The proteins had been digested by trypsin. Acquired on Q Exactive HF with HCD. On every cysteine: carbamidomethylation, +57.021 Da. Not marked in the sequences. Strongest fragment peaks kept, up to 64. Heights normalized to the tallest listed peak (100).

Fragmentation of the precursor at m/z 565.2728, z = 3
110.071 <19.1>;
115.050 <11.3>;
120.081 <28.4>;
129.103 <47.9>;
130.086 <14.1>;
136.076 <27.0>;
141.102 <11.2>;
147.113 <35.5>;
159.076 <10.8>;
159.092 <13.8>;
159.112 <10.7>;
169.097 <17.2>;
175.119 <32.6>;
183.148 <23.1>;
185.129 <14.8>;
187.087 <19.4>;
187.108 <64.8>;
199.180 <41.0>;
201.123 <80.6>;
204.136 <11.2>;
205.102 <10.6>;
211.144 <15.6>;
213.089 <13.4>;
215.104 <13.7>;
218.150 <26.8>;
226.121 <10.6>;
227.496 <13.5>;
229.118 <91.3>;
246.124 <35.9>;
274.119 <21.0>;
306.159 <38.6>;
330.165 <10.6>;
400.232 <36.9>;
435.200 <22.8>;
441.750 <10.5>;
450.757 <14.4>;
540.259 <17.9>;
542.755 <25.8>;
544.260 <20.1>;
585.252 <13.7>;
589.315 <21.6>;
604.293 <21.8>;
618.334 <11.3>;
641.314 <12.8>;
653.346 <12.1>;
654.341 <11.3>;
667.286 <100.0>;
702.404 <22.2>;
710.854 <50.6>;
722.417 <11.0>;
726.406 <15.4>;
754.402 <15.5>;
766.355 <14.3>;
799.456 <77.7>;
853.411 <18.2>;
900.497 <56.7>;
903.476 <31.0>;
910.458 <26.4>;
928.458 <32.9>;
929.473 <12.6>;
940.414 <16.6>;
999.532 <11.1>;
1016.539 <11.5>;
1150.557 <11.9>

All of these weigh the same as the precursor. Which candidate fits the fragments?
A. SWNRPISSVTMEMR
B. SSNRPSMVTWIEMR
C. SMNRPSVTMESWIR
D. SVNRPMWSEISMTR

It's A: SWNRPISSVTMEMR. Per candidate, the matched b and y ions number 13 for A, 3 for B, 1 for C and 3 for D.

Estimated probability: 0.99
Ions assigned: immonium W (159.09); y1 (175.12); a2 (246.12); b2 (274.12); y2 (306.16); y3 (435.20); b4 (544.26); b5 (641.31); y5 (667.29); y12²⁺ (710.85); a6 (726.41); b6 (754.40); y6 (766.36); b8-H2O (910.46); b8 (928.46); y8 (940.41); y10 (1150.56)
Looks chimeric with: VETPLEEAIK (2+, m/z 564.81): y1 (147.11); b2 (229.12); b3 (330.17); y5 (589.32); y6 (702.40); y7 (799.46); y8 (900.50)